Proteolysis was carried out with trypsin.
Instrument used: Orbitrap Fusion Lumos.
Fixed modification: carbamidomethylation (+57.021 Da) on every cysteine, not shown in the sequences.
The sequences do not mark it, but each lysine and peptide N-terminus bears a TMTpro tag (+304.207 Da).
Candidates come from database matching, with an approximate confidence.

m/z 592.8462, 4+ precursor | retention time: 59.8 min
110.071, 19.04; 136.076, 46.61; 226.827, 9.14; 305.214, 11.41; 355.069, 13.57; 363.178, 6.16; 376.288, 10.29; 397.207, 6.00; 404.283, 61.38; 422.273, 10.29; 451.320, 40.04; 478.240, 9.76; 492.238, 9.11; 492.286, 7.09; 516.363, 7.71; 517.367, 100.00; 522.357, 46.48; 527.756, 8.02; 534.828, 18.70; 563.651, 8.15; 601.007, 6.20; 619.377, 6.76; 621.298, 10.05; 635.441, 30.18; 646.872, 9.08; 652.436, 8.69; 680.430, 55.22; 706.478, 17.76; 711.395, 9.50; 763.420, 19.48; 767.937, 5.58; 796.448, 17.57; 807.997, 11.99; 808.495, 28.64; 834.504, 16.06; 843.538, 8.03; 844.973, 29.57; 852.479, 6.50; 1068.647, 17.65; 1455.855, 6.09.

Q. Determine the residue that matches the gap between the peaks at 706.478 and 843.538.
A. Subtraction gives 137.060, which matches the residue mass of histidine (H) (137.059).

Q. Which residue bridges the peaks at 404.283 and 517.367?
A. The interval measures 113.084 and matches leucine or isoleucine (L/I), residue mass 113.084.

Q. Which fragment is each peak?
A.
* 110.071 = imm. H
* 136.076 = imm. Y
* 305.214 = whole tag
* 363.178 = int HPQ
* 376.288 = a1
* 397.207 = int PGLE
* 404.283 = b1
* 422.273 = y5++
* 451.320 = y1
* 517.367 = b2
* 522.357 = y2
* 534.828 = y7++
* 563.651 = y13+++
* 621.298 = int PGLESH
* 635.441 = y3
* 646.872 = y9++
* 652.436 = a3
* 680.430 = b3
* 706.478 = y4
* 711.395 = y10++
* 763.420 = b11++
* 767.937 = y11++
* 796.448 = y12++
* 834.504 = b5
* 843.538 = y5
* 844.973 = y13++
* 1068.647 = y7

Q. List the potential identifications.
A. VIYPGLESHPQHALAK
Estimated probability: 99%

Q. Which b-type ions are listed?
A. b1, b2, b3, b5 and b11.

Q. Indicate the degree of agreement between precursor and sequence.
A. Computed m/z 592.8463, giving -0.1 ppm error.

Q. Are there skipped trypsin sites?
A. Missed sites: 0.

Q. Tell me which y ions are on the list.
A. y1, y2, y3, y4, y5, y7, y9, y10, y11, y12 and y13.